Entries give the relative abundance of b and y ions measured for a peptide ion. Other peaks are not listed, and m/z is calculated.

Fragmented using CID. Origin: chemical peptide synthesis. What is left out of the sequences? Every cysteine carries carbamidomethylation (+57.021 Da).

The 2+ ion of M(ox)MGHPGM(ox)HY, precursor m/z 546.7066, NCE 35
456.1697 (100) b8^2
620.2497 (84) y5
473.1635 (64) b4
523.1970 (23) y4
814.3301 (17) y7
407.6687 (16) y7^2
336.1046 (14) b3
466.1755 (14) y3
319.1401 (9) y2
757.3086 (9) y6
774.2732 (8) b7
279.0832 (7) b2
182.0812 (6) y1
310.6285 (2) y5^2
911.3321 (1) b8
945.3705 (1) y8

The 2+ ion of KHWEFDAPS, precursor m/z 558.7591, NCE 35
914.4155 (100) b7
506.2378 (55) b8^2
203.1026 (38) y2
843.3784 (25) b6
452.2405 (14) b3
728.3515 (13) b5
536.2351 (12) y5
274.1397 (10) y3
581.2831 (10) b4
665.2777 (10) y6
851.3570 (9) y7
457.7114 (8) b7^2
494.7116 (7) y8^2
266.1612 (6) b2
389.1667 (4) y4
422.1928 (3) b6^2
364.6794 (2) b5^2
988.4159 (2) y8

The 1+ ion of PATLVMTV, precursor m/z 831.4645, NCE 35
714.3855 (100) b7
613.3378 (84) b6
482.2973 (83) b5
383.2289 (30) b4
270.1448 (8) b3
562.3269 (3) y5
663.3746 (3) y6
350.1744 (2) y3
449.2428 (2) y4